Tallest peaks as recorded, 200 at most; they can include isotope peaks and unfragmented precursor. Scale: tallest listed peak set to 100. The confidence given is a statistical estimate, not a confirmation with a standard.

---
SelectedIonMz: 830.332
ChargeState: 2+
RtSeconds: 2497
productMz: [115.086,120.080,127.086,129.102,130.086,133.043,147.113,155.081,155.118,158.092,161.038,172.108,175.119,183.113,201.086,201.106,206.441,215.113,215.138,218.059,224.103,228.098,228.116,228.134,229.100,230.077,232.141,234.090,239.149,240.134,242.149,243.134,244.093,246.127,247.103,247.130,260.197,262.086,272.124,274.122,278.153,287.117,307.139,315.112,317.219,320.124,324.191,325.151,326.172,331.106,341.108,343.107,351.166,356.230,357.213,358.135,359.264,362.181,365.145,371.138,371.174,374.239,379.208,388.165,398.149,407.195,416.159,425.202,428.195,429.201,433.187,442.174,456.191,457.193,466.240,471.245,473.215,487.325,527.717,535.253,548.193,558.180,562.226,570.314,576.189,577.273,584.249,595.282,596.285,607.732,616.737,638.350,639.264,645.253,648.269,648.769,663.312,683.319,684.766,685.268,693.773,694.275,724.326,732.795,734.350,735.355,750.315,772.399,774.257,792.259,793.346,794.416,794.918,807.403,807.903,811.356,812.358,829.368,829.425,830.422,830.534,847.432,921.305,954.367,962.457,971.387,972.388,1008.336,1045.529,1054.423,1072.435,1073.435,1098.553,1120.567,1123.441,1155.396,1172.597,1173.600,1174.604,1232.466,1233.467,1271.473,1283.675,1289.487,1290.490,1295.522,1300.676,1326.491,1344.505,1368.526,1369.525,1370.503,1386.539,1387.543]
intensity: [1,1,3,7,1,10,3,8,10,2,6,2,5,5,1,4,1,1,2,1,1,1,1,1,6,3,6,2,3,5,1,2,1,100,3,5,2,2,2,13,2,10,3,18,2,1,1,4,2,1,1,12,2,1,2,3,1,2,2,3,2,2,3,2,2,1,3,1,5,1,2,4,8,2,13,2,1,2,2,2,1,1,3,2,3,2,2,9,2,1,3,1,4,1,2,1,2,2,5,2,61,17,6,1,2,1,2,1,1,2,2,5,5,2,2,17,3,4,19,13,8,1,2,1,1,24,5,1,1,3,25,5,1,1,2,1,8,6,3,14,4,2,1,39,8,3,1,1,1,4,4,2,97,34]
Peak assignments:
120.080	immonium F
127.086	int PG-CO
133.043	a1+
155.081	int PG
158.092	y1-NH3+
175.119	y1+
215.113	y2-NH3+
218.059	int GC[Carbamidomethyl]
232.141	y2+
234.090	int C[Carbamidomethyl]T-CO
246.127	a2+
247.130	a2+ isotope
262.086	int C[Carbamidomethyl]T
274.122	b2+
315.112	int PGC[Carbamidomethyl]
362.181	y3-NH3+
371.174	b3+
379.208	y3+
416.159	int PGC[Carbamidomethyl]T
428.195	b4+
429.201	b4+ isotope
466.240	y4+
527.717	y9-H2O++
576.189	int PGC[Carbamidomethyl]TC[Carbamidomethyl]
577.273	y5-H2O+
595.282	y5+
596.285	y5+ isotope
607.732	y10-H2O++
616.737	y10++
645.253	y11++
684.766	y12-H2O++
685.268	y12-H2O++ isotope
693.773	y12++
694.275	y12++ isotope
724.326	y6+
750.315	y13++
793.346	y7-H2O+
811.356	y7+
812.358	y7+ isotope
954.367	y8-NH3+
971.387	y8+
972.388	y8+ isotope
1054.423	y9-H2O+
1072.435	y9+
1073.435	y9+ isotope
1232.466	y10+
1233.467	y10+ isotope
1271.473	y11-H2O+
1289.487	y11+
1290.490	y11+ isotope
1368.526	y12-H2O+
1369.525	y12-NH3+
1386.539	y12+
1387.543	y12+ isotope
Interpretation: C[Carbamidomethyl]LPGC[Carbamidomethyl]TC[Carbamidomethyl]SEESFGR
ID confidence: 99%
PTMs: carbamidomethylation on C1, carbamidomethylation on C5 and carbamidomethylation on C7; Elemental formula: C65H102N20O25S3; Bonds covered: 13 of 13; Protein match: Leucine-rich repeat, immunoglobulin-like domain and transmembrane domain-containing protein 2 (LRIT2, A6NDA9); Location: 24-37; Protein's organism: Homo sapiens

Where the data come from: The sample originates from Homo sapiens. Precursors were fragmented using HCD.